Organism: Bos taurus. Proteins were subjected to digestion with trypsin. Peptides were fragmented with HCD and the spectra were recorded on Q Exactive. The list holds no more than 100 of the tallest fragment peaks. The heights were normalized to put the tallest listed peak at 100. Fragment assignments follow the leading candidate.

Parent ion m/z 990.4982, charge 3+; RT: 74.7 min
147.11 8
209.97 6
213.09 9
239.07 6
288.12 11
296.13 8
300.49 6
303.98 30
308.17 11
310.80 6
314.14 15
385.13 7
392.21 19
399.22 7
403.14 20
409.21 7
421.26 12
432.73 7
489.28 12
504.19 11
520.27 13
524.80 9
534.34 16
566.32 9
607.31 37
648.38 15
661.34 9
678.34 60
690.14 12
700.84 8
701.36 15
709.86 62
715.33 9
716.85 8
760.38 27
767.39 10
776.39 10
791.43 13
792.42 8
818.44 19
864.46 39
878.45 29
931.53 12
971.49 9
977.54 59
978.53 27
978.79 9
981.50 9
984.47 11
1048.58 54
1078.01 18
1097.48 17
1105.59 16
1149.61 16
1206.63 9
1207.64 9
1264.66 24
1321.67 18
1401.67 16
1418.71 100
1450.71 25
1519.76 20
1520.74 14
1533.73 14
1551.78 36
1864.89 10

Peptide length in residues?
It contains 29 residues.

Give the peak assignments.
{"y1": 147.11, "int. PD": 213.09, "int. ATN[+0.9840]": 288.12, "int. TPD-H2O": 296.13, "b3": 308.17, "int. TPD": 314.14, "y4": 392.21, "int. TN[+0.9840]GE": 403.14, "b4": 421.26, "b8 2+": 432.73, "b9 2+": 489.28, "y5": 520.27, "b10 2+": 524.80, "b5": 534.34, "b11-H2O 2+": 566.32, "y6": 607.31, "b6": 648.38, "b13 2+": 661.34, "y7": 678.34, "y14-H2O 2+": 700.84, "y14-NH3 2+": 701.36, "y14 2+": 709.86, "b14-H2O 2+": 716.85, "y15 2+": 760.38, "b15-H2O 2+": 767.39, "b15 2+": 776.39, "y8": 791.43, "b8": 864.46, "y9": 878.45, "b9": 977.54, "b10": 1048.58, "y11": 1105.59, "b11": 1149.61, "y12": 1206.63, "b12": 1264.66, "b13": 1321.67, "y14-NH3": 1401.67, "y14": 1418.71, "b14": 1450.71, "y15": 1519.76, "b15-H2O": 1533.73, "b15": 1551.78, "b18": 1864.89}

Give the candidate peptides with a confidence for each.
HGIILNSEIATN[+0.9840]GETPDTLNSIASQGSTK
Probability: 0.98

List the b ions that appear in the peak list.
b3, b4, b5, b6, b8, b9, b10, b11, b12, b13, b14, b15 and b18.

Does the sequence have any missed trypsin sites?
The peptide contains none.